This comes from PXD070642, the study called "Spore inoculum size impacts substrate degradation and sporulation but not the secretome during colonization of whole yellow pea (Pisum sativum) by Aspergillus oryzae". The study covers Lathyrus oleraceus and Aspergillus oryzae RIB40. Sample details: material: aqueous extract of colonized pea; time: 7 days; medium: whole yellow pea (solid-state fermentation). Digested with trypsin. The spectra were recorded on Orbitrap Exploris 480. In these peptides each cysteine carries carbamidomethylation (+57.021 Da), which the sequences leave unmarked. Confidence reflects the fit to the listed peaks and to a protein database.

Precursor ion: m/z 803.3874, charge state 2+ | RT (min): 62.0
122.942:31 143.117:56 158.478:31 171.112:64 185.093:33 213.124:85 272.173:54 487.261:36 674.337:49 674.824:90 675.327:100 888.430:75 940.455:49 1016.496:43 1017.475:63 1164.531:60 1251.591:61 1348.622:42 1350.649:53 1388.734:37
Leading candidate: AVSPSFEDVWSQ[+0.9840]PR
Posterior probability: 0.75
Precursor neutral mass: 1604.760 Da
Marked peaks: a2 = 143.117; b2 = 171.112; int SP = 185.093; y2 = 272.173; y5 = 674.337; y11++ = 674.824; y11++ isotope = 675.327; y7 = 888.430; y8 = 1017.475; y9 = 1164.531; y10 = 1251.591; y11 = 1348.622